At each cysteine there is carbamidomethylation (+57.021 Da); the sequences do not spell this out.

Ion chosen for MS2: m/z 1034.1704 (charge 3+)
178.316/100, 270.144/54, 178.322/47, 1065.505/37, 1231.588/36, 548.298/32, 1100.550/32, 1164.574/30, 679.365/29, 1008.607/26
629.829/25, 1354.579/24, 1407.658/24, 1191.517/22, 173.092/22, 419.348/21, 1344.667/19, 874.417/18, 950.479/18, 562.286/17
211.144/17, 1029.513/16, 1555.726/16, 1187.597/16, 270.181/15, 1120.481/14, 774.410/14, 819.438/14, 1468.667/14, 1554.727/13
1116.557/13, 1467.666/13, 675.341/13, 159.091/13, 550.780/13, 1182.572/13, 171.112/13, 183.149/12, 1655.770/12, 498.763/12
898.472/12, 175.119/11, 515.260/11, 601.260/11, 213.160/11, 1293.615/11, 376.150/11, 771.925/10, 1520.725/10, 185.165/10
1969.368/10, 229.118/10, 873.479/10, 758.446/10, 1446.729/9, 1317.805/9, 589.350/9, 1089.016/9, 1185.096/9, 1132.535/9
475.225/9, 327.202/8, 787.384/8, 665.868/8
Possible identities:
- RLVEAQSNMAMLTTFNEVDMTEVMALR (confidence 0.99)
Molecular formula: C130H218N36O43S4 | Calculated monoisotopic mass: 3099.4861 Da | Precursor mass error: +1.0 ppm | Bond coverage: 15 of 26 | Neutral mass: 3099.489 Da | Order not fixed by the main ion series: R1-N8, T21-E22, V23-L26
Peak assignments: [(175.119, "y1"), (589.350, "y5"), (819.438, "y7"), (950.479, "y8"), (1065.505, "y9"), (1164.574, "y10"), (1293.615, "y11"), (1407.658, "y12"), (1554.727, "y13"), (1655.770, "y14"), (898.472, "b8"), (1029.513, "b9"), (515.260, "b9²⁺"), (1100.550, "b10"), (550.780, "b10²⁺"), (1231.588, "b11"), (1344.667, "b12"), (1132.535, "b20-H2O²⁺"), (1555.726, "y13 isotope")]

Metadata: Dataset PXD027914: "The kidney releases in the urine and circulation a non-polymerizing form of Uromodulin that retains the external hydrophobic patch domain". Sample conditions: organism: Homo sapiens; method: Orbitrap Fusion Lumos, trypsin digest, EThcD. Protein cleavage by trypsin. Fragmentation used: HCD.